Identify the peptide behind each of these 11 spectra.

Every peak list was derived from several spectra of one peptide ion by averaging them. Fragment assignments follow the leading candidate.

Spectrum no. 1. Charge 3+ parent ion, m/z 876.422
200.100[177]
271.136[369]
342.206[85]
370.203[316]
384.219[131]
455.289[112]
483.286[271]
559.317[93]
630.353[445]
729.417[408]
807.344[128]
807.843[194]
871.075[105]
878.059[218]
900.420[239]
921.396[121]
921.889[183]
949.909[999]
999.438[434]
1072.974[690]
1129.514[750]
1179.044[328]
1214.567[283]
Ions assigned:
| m/z | ion |
|---|---|
| 200.100 | b2 |
| 271.136 | b3 |
| 342.206 | a4 |
| 370.203 | b4 |
| 455.289 | a5 |
| 483.286 | b5 |
| 630.353 | b6 |
| 729.417 | b7 |
| 807.344 | y13^2 |
| 807.843 | y13^2 M+1 |
| 900.420 | y7 |
| 921.396 | y15^2 |
| 921.889 | y15^2 M+1 |
| 949.909 | y16^2 |
| 999.438 | y17^2 |
| 1072.974 | y18^2 |
| 1129.514 | y19^2 |
| 1179.044 | y20^2 |
| 1214.567 | y21^2 |
Candidates, best first:
#1 AQAVLFVGDLSYADNYPYHDNVR 90%
PTMs: none
Molecular formula: C119H171N31O37

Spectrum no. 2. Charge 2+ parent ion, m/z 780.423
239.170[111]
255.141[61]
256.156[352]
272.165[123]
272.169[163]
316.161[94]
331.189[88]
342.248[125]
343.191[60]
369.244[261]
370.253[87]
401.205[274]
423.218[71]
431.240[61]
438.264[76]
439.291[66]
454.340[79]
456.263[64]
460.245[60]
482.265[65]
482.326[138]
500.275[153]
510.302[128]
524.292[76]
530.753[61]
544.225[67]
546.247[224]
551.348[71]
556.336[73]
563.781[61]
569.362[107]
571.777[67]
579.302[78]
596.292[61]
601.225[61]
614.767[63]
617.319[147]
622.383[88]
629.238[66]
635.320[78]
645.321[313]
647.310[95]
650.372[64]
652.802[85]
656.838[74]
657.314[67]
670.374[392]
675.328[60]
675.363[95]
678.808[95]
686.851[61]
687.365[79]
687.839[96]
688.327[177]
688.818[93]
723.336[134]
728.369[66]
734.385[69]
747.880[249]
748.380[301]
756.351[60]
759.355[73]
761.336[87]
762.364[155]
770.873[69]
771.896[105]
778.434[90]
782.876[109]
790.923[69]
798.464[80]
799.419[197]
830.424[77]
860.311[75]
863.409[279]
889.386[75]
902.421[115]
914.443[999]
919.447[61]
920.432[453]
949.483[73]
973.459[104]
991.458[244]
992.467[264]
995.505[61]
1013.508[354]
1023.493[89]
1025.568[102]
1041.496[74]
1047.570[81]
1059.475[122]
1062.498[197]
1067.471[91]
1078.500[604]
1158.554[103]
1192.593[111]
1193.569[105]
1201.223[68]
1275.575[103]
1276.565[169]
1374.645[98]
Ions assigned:
| m/z | ion |
|---|---|
| 256.156 | b3 |
| 316.161 | y3-17 |
| 369.244 | b4 |
| 370.253 | b4 M+1 |
| 482.326 | b5 |
| 530.753 | y12-18^2 |
| 551.348 | b6-18 |
| 569.362 | b6 |
| 596.292 | y13^2 |
| 622.383 | b7-18 |
| 657.314 | y7-18 |
| 675.328 | y7 |
| 762.364 | y8 |
| 771.896 | parent-17^2 |
| 798.464 | b9 |
| 863.409 | y9 |
| 902.421 | y10-18 |
| 920.432 | y10 |
| 973.459 | y11-18 |
| 991.458 | y11 |
| 992.467 | y11 M+1 |
| 1078.500 | y12 |
Candidates, best first:
#1 ALALLSAGTSSASPASR 99%
PTMs: none
Molecular formula: C65H114N20O24

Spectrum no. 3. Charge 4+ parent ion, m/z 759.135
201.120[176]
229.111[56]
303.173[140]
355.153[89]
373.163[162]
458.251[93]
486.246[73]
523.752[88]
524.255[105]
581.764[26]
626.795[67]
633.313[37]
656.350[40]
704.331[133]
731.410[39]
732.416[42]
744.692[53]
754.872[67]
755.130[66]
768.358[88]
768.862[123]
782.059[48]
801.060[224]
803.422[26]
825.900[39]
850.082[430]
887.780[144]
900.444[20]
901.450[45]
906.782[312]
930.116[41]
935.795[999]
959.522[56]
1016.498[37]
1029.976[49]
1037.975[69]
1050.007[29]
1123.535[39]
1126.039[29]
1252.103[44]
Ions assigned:
| m/z | ion |
|---|---|
| 201.120 | a2 |
| 229.111 | b2 |
| 303.173 | y2 |
| 355.153 | b4-18 |
| 373.163 | b4 |
| 458.251 | a5 |
| 486.246 | b5 |
| 523.752 | y8^2 |
| 524.255 | y8^2 M+1 |
| 633.313 | b6 |
| 704.331 | y11^2 |
| 754.872 | parent-17^4 |
| 755.130 | parent-17^4 M+1 |
| 768.358 | y12^2 |
| 768.862 | y12^2 M+1 |
| 782.059 | y19^3 |
| 801.060 | y20^3 |
| 803.422 | b8 |
| 850.082 | y21^3 |
| 887.780 | y22^3 |
| 906.782 | y23^3 |
| 935.795 | y24^3 |
| 959.522 | b9 |
| 1037.975 | y17^2 |
Candidates, best first:
#1 DISGLFGLRPEEAIQFVDNRPFNDQR 90%
PTMs: none
Molecular formula: C134H205N39O42

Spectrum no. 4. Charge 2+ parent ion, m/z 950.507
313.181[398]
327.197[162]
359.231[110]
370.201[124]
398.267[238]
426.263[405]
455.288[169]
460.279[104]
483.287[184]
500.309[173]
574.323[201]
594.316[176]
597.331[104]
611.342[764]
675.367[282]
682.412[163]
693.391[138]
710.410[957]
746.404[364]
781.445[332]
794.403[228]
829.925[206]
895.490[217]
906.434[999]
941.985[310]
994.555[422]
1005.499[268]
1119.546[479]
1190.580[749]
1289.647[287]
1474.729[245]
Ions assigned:
| m/z | ion |
|---|---|
| 313.181 | b4 |
| 359.231 | y3 |
| 370.201 | ALGQ internal |
| 398.267 | a5 |
| 426.263 | b5 |
| 455.288 | a6 |
| 460.279 | y4 |
| 483.287 | b6 |
| 574.323 | y5 |
| 594.316 | b7-17 |
| 611.342 | b7 |
| 675.367 | y6 |
| 682.412 | a8 |
| 693.391 | b8-17 |
| 710.410 | b8 |
| 746.404 | y7 |
| 781.445 | b9 |
| 794.403 | y15^2 |
| 829.925 | y16^2 |
| 895.490 | b10 |
| 906.434 | y8 |
| 941.985 | parent-17^2 |
| 994.555 | b11 |
| 1005.499 | y9 |
| 1119.546 | y10 |
| 1190.580 | y11 |
| 1289.647 | y12 |
| 1474.729 | y14 |
Candidates, best first:
#1 AAVALGQVANVC(cam)ATNTLAR 99%
PTMs: carbamidomethylation on C12
Molecular formula: C79H138N26O26S

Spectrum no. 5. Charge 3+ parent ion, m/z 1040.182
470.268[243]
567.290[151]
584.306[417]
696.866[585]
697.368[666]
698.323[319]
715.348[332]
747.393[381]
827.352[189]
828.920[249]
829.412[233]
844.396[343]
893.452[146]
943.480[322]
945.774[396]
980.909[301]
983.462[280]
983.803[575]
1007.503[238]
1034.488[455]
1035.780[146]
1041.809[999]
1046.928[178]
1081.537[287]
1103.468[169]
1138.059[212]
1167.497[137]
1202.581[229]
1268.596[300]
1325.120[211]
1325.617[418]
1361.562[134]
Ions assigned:
| m/z | ion |
|---|---|
| 470.268 | b4 |
| 567.290 | b5-17 |
| 584.306 | b5 |
| 696.866 | y12^2 |
| 697.368 | y12^2 M+1 |
| 698.323 | b6-17 |
| 715.348 | b6 |
| 747.393 | y13^2 |
| 827.352 | b7-17 |
| 828.920 | y14^2 |
| 829.412 | y14^2 M+1 |
| 844.396 | b7 |
| 943.480 | y16^2 |
| 945.774 | y23^3 |
| 983.462 | y24^3 |
| 983.803 | y24^3 M+1 |
| 1007.503 | y17^2 |
| 1034.488 | parent-17^3 |
| 1138.059 | y19^2 |
| 1202.581 | y20^2 |
| 1325.120 | y22^2 |
| 1325.617 | y22^2 M+1 |
Candidates, best first:
#1 AVLWNMENFQTQYTPEEHALIITDVR 90%
PTMs: none
Molecular formula: C140H212N36O43S

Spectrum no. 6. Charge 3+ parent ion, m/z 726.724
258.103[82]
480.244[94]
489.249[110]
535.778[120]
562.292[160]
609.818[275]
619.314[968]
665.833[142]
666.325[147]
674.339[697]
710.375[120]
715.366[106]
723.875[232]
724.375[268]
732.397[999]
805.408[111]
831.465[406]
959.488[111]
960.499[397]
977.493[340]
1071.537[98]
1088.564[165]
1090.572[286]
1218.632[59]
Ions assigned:
| m/z | ion |
|---|---|
| 258.103 | QE internal |
| 480.244 | b10-18^2 |
| 489.249 | b10^2 |
| 535.778 | y10-18^2 |
| 562.292 | y5 |
| 609.818 | b12^2 |
| 619.314 | y6 |
| 674.339 | b13^2 |
| 715.366 | y7-17 |
| 723.875 | b14^2 |
| 724.375 | b14^2 M+1 |
| 732.397 | y7 |
| 805.408 | b8 |
| 831.465 | y8 |
| 959.488 | b10-18 |
| 960.499 | y9 |
| 977.493 | b10 |
| 1071.537 | y10-17 |
| 1088.564 | y10 |
| 1090.572 | b11 |
| 1218.632 | b12 |
Candidates, best first:
#1 ALGPEHTVTALQEVLGGNMLK 90%
PTMs: none
Molecular formula: C95H160N26O30S

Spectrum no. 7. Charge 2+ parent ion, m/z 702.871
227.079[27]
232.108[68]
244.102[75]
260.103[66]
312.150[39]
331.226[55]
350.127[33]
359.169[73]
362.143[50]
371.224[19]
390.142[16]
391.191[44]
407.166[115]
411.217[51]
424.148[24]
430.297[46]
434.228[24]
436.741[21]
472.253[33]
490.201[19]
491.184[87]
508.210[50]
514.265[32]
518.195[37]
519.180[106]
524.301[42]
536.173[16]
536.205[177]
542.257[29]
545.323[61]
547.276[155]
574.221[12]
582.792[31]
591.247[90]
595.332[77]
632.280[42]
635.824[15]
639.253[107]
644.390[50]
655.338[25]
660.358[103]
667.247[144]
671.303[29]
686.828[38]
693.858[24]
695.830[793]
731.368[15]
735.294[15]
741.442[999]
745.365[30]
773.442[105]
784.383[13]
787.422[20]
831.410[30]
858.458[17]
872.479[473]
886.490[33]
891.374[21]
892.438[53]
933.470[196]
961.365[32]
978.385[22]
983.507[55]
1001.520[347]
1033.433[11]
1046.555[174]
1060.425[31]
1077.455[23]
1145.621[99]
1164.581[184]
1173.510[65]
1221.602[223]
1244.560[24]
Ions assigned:
| m/z | ion |
|---|---|
| 232.108 | a2 |
| 260.103 | b2 |
| 359.169 | b3 |
| 391.191 | y3 |
| 472.253 | b4 |
| 547.276 | y5 |
| 632.280 | b5 |
| 660.358 | y6 |
| 693.858 | parent-18^2 |
| 745.365 | b6 |
| 773.442 | y7 |
| 933.470 | y8 |
| 1046.555 | y9 |
| 1145.621 | y10 |
Candidates, best first:
#1 C(cam)VVLC(cam)LLGVSER 99%
PTMs: carbamidomethylation on C1 and carbamidomethylation on C5
Molecular formula: C59H105N17O18S2

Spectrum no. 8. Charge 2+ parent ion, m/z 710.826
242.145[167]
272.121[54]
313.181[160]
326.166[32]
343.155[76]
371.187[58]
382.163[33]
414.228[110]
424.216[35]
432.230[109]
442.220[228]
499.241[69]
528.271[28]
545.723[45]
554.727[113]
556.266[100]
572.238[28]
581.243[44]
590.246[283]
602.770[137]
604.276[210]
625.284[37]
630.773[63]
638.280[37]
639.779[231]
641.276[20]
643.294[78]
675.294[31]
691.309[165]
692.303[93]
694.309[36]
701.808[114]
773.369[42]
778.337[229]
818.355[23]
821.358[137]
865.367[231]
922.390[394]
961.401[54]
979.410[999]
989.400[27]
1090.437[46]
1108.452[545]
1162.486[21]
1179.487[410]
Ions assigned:
| m/z | ion |
|---|---|
| 242.145 | b3 |
| 313.181 | b4 |
| 371.187 | AVAE internal |
| 414.228 | a5 |
| 424.216 | b5-18 |
| 432.230 | y3 |
| 442.220 | b5 |
| 499.241 | b6 |
| 528.271 | a7 |
| 545.723 | y11-18^2 |
| 554.727 | y11^2 |
| 556.266 | b7 |
| 581.243 | y12-18^2 |
| 590.246 | y12^2 |
| 604.276 | y5 |
| 625.284 | b8-18 |
| 630.773 | y13-18^2 |
| 639.779 | y13^2 |
| 643.294 | b8 |
| 675.294 | y14^2 |
| 691.309 | y6 |
| 692.303 | y6 M+1 |
| 701.808 | parent-18^2 |
| 778.337 | y7 |
| 865.367 | y8 |
| 922.390 | y9 |
| 961.401 | y10-18 |
| 979.410 | y10 |
| 989.400 | b12 |
| 1090.437 | y11-18 |
| 1108.452 | y11 |
| 1179.487 | y12 |
Candidates, best first:
#1 AAVAEGGSSSGDWAR 99%
PTMs: none
Molecular formula: C58H89N19O23

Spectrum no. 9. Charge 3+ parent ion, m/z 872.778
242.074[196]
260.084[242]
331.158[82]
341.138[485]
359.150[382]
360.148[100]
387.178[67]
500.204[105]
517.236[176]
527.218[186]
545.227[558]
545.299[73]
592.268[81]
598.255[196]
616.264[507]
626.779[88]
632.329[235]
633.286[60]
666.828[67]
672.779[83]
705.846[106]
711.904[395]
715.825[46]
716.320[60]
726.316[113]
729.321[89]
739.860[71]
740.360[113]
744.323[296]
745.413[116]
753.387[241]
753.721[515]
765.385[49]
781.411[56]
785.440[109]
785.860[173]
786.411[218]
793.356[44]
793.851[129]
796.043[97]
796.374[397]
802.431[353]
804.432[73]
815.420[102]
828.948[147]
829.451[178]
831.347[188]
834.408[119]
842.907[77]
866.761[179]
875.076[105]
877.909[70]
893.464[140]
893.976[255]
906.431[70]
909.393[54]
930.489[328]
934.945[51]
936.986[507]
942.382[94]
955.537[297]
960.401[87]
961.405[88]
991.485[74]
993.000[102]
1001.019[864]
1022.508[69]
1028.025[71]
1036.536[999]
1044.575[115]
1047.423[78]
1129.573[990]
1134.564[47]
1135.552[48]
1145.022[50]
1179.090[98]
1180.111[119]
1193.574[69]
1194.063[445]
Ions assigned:
| m/z | ion |
|---|---|
| 242.074 | b3-18 |
| 260.084 | b3 |
| 331.158 | a4 |
| 341.138 | b4-18 |
| 359.150 | b4 |
| 360.148 | b4 M+1 |
| 517.236 | a5 |
| 527.218 | b5-18 |
| 545.227 | b5 |
| 598.255 | b6-18 |
| 616.264 | b6 |
| 711.904 | y13^2 |
| 716.320 | a7 |
| 726.316 | b7-18 |
| 744.323 | b7 |
| 785.440 | y14^2 |
| 786.411 | y21^3 |
| 815.420 | y22^3 |
| 828.948 | y15^2 |
| 829.451 | y15^2 M+1 |
| 831.347 | b8 |
| 866.761 | parent-18^3 |
| 893.464 | y16^2 |
| 893.976 | y16^2 M+1 |
| 936.986 | y17^2 |
| 942.382 | b9-18 |
| 955.537 | y9 |
| 960.401 | b9 |
| 961.405 | b9 M+1 |
| 1001.019 | y18^2 |
| 1028.025 | y19-17^2 |
| 1036.536 | y19^2 |
| 1047.423 | b10 |
| 1129.573 | y20^2 |
Candidates, best first:
#1 DGSVWAQSESFPELKPEEVAGIIK 90%
PTMs: none
Molecular formula: C118H182N28O39
Taxon: Zea mays

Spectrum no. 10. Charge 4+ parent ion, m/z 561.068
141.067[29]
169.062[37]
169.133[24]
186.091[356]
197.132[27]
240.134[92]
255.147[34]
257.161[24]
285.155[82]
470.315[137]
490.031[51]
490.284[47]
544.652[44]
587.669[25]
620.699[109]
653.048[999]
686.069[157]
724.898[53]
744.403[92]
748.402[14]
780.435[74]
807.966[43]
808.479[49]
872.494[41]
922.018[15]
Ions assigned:
| m/z | ion |
|---|---|
| 169.062 | b2-17 |
| 169.133 | VP-28 internal |
| 186.091 | b2 |
| 197.132 | VP internal |
| 255.147 | y2-17 |
| 257.161 | a3 |
| 285.155 | b3 |
| 470.315 | y4 |
| 490.031 | y16^4 |
| 490.284 | y16^4 M+1 |
| 544.652 | y13^3 |
| 587.669 | y14^3 |
| 620.699 | y15^3 |
| 653.048 | y16^3 |
| 686.069 | y17^3 |
| 748.402 | y6 |
| 807.966 | y13-17^2 |
| 808.479 | y13-17^2 M+1 |
| 872.494 | y14-17^2 |
| 922.018 | y15-17^2 |
Candidates, best first:
#1 ANVPVEPLRVVYRYDVVPR 90%
PTMs: none
Molecular formula: C103H165N29O27

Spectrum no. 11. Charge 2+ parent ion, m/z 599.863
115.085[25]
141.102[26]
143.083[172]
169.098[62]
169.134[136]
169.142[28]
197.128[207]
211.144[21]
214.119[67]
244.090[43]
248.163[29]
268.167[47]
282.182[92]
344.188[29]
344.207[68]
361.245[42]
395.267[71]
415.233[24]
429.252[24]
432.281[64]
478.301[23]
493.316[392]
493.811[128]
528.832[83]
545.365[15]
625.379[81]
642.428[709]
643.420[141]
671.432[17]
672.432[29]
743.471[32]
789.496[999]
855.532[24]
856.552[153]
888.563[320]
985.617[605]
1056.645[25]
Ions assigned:
| m/z | ion |
|---|---|
| 115.085 | a2 |
| 141.102 | AP-28 internal |
| 143.083 | b2 |
| 169.098 | AP internal |
| 169.134 | PV-28 internal |
| 197.128 | PV internal |
| 211.144 | PL internal |
| 214.119 | b3 |
| 248.163 | y2 |
| 268.167 | APV internal |
| 282.182 | PLA internal |
| 361.245 | y3 |
| 395.267 | PLAL internal |
| 415.233 | APVF internal |
| 429.252 | FPLA internal |
| 432.281 | y4 |
| 493.316 | y9^2 |
| 493.811 | y9^2 M+1 |
| 528.832 | y10^2 |
| 545.365 | y5 |
| 625.379 | y6-17 |
| 642.428 | y6 |
| 789.496 | y7 |
| 888.563 | y8 |
| 985.617 | y9 |
| 1056.645 | y10 |
Candidates, best first:
#1 AAAPVFPLALTK 99%
PTMs: none
Molecular formula: C58H95N13O14

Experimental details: Source species: Zea mays. For these spectra the fragmentation method was CID.